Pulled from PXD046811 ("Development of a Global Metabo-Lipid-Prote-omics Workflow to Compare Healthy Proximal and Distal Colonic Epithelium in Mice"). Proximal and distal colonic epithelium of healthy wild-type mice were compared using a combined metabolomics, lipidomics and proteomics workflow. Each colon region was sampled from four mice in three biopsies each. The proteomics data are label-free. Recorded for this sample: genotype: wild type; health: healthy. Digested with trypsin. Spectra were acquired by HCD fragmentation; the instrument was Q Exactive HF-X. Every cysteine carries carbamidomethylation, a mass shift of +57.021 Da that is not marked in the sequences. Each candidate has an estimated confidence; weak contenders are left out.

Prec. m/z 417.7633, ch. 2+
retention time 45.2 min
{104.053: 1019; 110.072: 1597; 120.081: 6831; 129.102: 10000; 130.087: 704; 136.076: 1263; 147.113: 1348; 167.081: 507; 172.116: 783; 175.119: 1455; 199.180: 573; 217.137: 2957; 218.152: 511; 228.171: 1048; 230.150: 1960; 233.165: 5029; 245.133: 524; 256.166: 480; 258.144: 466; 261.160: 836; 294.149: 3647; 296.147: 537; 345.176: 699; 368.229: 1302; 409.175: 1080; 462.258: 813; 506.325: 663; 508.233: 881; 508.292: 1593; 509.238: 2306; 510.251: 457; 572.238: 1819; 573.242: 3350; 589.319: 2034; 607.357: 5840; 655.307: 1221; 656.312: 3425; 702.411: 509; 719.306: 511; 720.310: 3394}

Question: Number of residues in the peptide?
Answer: The peptide is 7 residues long.

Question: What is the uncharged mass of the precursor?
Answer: Computed: 833.512 Da. Method: (m/z − 1.00728) × 2.

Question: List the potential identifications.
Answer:
#1 VKVFSVR 95%

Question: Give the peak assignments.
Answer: 120.081 [imm F], 175.119 [y1], 228.171 [b2], 368.229 [y6^2+], 508.292 [y4], 607.357 [y5]

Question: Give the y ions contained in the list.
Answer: y1, y4, y5 and y6.

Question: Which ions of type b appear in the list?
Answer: b2.